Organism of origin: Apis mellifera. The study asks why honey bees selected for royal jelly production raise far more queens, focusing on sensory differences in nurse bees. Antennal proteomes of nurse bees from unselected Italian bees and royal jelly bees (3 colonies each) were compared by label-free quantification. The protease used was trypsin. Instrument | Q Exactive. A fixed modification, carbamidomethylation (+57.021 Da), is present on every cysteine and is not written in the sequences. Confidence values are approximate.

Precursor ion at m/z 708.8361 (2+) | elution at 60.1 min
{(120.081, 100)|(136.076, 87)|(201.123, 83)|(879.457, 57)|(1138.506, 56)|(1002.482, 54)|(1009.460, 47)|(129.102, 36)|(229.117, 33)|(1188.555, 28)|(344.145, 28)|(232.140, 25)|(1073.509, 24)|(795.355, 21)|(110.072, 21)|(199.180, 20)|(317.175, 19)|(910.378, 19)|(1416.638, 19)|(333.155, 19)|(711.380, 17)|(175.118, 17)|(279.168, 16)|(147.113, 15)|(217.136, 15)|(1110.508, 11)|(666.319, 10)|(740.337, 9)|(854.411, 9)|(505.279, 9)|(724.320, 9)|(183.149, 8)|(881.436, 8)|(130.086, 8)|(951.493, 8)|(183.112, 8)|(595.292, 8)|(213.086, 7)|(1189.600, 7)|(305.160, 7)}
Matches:
1. DLDAPREPDEFL, probability 90%
Modified residues: none; Chemical formula: C62H93N15O23; Precursor error: +0.5 ppm; Intensity explained: 50%; Bonds covered: 5 of 11; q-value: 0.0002; Source protein: Serrate RNA effector molecule homolog (LOC413091, A0A7M7R9C2); Species: Apis mellifera; Residues the ladder does not order: D1-L2, P5-D9, F11-L12
Peak annotations: immonium F 120.081; a2 201.123; internal PD 213.086; b2 229.117; y2 279.168; b3 344.145; internal PREPDE 724.320; y8 1002.482; b9 1009.460; y9 1073.509; a10 1110.508; b10 1138.506; y10 1188.555